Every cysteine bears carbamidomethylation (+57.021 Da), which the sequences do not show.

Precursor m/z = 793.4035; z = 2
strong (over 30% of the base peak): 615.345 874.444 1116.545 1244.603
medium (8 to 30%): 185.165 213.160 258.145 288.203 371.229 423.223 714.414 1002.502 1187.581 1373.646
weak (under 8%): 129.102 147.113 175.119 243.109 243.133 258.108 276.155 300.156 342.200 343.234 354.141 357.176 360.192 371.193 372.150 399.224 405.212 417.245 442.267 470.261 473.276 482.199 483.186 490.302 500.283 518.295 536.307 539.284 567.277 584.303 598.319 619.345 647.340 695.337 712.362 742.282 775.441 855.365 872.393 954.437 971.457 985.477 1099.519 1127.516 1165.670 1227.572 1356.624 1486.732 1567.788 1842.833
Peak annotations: 175.119 is y1+ +R; 288.203 is y2+ +L; 417.245 is y3+ +E; 518.295 is y4+ +T; 615.345 is y5+ +P; 714.414 is y6+ +V; 874.444 is y7+ +C; 1002.502 is y8+ +Q; 1116.545 is y9+ +N; 1187.581 is y10+ +A; 1244.603 is y11+ +G; 1373.646 is y12+ +E; 1486.732 is y13+ +L; 213.160 is b2+ +VL; 342.200 is b3+ +E; 399.224 is b4+ +G; 470.261 is b5+ +A; 584.303 is b6+ +N; 712.362 is b7+ +Q; 872.393 is b8+ +C; 971.457 is b9+ +V; 500.283 is y4-H2O+; 598.319 is y5-NH3+; 985.477 is y8-NH3+; 1099.519 is y9-NH3+; 1227.572 is y11-NH3+; 1356.624 is y12-NH3+; 567.277 is b6-NH3+; 695.337 is b7-NH3+; 855.365 is b8-NH3+; 954.437 is b9-NH3+; 185.165 is a2+; 371.229 is a4+; 442.267 is a5+; 243.109 is internal NQ; 243.133 is internal LE; 258.108 is internal EGA; 300.156 is internal LEG; 371.193 is internal LEGA; 372.150 is internal EGAN
Hits:
#1 VLEGANQCVPTELR [firm]
PTMs: only the fixed ones
Chemical formula: C66H112N20O23S
Cleavages seen: 13 of 13
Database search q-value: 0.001
Precursor neutral mass: 1584.792 Da
Order taken from the database: none

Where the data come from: Organism: Nicotiana benthamiana. The peptides result from digestion with trypsin. Fragment m/z values are singly charged equivalents where a charge could be assigned, and as recorded otherwise.